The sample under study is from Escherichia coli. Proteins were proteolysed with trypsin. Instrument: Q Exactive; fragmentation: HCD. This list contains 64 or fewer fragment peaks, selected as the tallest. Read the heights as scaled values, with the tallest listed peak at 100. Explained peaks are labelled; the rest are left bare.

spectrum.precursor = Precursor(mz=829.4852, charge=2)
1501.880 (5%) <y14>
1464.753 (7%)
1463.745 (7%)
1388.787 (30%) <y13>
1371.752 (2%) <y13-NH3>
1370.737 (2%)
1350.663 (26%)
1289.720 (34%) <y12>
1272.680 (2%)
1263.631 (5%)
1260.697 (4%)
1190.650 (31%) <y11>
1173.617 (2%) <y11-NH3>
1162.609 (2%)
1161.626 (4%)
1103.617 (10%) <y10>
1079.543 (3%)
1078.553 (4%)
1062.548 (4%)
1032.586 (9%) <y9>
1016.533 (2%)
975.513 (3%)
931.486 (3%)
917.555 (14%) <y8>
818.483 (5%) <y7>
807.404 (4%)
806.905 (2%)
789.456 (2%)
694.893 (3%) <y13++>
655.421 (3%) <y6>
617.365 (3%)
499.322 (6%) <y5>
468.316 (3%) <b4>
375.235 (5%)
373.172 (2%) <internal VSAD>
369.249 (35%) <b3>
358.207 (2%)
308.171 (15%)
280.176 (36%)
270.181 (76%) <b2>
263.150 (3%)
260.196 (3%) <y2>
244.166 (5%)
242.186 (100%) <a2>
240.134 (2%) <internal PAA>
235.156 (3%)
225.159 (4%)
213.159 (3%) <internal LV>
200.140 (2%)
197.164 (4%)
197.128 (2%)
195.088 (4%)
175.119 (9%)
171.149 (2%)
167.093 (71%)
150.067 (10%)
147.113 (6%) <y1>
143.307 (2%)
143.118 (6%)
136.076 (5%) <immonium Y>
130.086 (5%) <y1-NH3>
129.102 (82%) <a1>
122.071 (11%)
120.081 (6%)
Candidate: (+57.02)-VLVVSADVYRPAAIK (probable)
Modifications: carbamidomethylation on the N-terminus | Formula: C76H128N20O21 | Theoretical neutral mass: 1656.9563 Da | Share of listed intensity explained: 62% | Species: Escherichia coli | Precursor neutral mass: 1656.956 Da | Residues whose order the peaks leave open: P11-A13